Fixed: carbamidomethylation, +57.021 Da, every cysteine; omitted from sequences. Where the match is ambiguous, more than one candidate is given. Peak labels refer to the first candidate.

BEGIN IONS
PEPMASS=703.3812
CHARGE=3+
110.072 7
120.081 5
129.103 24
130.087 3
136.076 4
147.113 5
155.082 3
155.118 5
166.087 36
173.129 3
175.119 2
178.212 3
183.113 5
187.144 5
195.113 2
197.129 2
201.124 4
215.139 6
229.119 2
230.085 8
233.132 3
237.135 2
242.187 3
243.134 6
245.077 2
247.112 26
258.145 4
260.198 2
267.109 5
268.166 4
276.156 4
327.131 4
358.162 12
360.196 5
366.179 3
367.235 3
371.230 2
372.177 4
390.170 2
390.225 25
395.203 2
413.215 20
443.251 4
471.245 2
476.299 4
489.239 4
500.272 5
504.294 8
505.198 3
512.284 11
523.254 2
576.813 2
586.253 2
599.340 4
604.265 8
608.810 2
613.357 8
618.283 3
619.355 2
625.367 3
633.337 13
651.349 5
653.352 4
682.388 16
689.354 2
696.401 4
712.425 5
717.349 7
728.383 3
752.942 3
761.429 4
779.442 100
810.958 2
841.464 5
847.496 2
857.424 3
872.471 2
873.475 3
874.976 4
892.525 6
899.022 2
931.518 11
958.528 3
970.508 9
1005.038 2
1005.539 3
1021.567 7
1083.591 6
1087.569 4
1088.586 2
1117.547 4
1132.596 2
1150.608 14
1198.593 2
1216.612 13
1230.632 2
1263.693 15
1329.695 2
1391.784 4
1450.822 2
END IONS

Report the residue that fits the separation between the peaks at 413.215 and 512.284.
The gap comes to 99.069. The residue that fits is valine (V), residue mass 99.068.

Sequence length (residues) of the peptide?
Residue count: 18.

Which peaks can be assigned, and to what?
- 147.113: y1 +K
- 276.156: y2 +E
- 413.215: y3 +H
- 512.284: y4 +V
- 625.367: y5 +I
- 682.388: y6 +G
- 779.442: y7 +P
- 390.225: y7^2
- 892.525: y8 +I
- 1021.567: y9 +E
- 1150.608: y10 +E
- 1263.693: y11 +L
- 1391.784: y12 +K
- 696.401: y12^2
- 752.942: y13^2 +I
- 874.976: y15^2 +ED
- 931.518: y16^2 +L
- 1005.038: y17^2 +M[Oxidation]
- 247.112: b2 +VM[Oxidation]
- 360.196: b3 +L
- 489.239: b4 +E
- 604.265: b5 +D
- 717.349: b6 +I
- 958.528: b8 +KL
- 1087.569: b9 +E
- 1216.612: b10 +E
- 608.810: b10^2
- 1329.695: b11 +I
- 129.103: y1-18
- 130.087: y1-17
- 258.145: y2-18
- 395.203: y3-18
- 761.429: y7-18
- 1132.596: y10-18
- 183.113: b2-64
- 586.253: b5-18
- 653.352: b6-64
- 1198.593: b10-18
- 689.354: a6
- 155.082: PG internal
- 201.124: DI-28 internal
- 215.139: LE-28 internal
- 229.119: DI internal
- 237.135: VH internal
- 242.187: IK internal
- 243.134: LE internal
- 245.077: ED internal
- 267.109: HE internal
- 268.166: IPG internal
- 358.162: LED internal
- 366.179: VHE internal
- 367.235: PGIV internal
- 371.230: KLE internal
- 372.177: LEE internal
- 390.170: M[Oxidation]LE internal
- 471.245: LEDI internal
- 500.272: KLEE internal
- 504.294: PGIVH internal
- 505.198: M[Oxidation]LED internal
- 633.337: PGIVHE internal
- 110.072: immonium H
- 1005.539: y17^2 iso1
- 1088.586: b9 iso1

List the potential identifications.
- VM[Oxidation]LEDIKLEEIPGIVHEK (confident, 99%)

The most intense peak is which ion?
m/z 779.442 represents y7, namely the last 7 residues (PGIVHEK), charge 1+.

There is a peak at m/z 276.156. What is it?
m/z 276.156 is y2: the last 2 residues (EK), charge 1+.

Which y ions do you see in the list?
y1, y2, y3, y4, y5, y6, y7, y8, y9, y10, y11, y12, y13, y15, y16 and y17.

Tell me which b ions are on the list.
b2, b3, b4, b5, b6, b8, b9, b10 and b11.